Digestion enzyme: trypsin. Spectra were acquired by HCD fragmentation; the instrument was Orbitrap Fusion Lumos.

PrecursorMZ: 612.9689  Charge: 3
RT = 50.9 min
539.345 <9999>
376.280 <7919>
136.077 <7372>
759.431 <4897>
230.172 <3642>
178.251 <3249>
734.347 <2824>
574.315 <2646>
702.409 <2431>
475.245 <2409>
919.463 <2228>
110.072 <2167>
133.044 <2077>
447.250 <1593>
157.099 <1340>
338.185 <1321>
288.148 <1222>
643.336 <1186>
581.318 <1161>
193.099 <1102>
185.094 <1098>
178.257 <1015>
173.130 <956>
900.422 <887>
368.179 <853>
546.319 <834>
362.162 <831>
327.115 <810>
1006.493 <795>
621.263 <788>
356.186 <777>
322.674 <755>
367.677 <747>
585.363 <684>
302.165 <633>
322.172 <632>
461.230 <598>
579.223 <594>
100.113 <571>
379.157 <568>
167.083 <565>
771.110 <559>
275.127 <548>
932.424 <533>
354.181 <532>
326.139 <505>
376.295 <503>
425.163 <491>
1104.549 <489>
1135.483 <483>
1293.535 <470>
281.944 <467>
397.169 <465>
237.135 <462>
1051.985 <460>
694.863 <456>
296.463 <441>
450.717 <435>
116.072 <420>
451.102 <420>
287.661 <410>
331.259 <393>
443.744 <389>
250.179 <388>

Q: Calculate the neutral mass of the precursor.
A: With 1.00728 as the proton mass, (m/z − 1.00728) × 3 = 1835.885 Da.

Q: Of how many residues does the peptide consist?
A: Length: 13 residues.

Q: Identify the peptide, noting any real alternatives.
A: LSHHVC[+57.0215]PSC[+57.0215]GYYK[+229.1629] (high, 99%)

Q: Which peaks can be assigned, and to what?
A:
ion	m/z
y1	376.280
y2	539.345
y3	702.409
y4	759.431
y5	919.463
y6	1006.493
b3	338.185
b4	475.245
b5	574.315
b5^2	287.661
b6	734.347
b6^2	367.677
b10	1135.483
b8-H2O	900.422
b8-H2O^2	450.717
a2	173.130
a4	447.250
a5	546.319
internal-PS-CO	157.099
internal-PS-H2O	167.083
internal-PS	185.094
internal-HV	237.135
internal-HH	275.127
internal-SHH	362.162
internal-HVC[+57.0215]	397.169
internal-SHHV	461.230
H immonium	110.072
C(cam) immonium	133.044
Y immonium	136.077
intact tag	230.172

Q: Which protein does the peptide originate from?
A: Large ribosomal subunit protein bL32 (rpmF, B8FRT0), residues 38 to 50.

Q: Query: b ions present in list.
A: b3, b4, b5, b6 and b10.

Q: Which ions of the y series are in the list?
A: y1, y2, y3, y4, y5 and y6.

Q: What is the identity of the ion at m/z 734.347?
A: m/z: 734.347 | Ion: b6 | Description: the first 6 residues (LSHHVC), charge 1+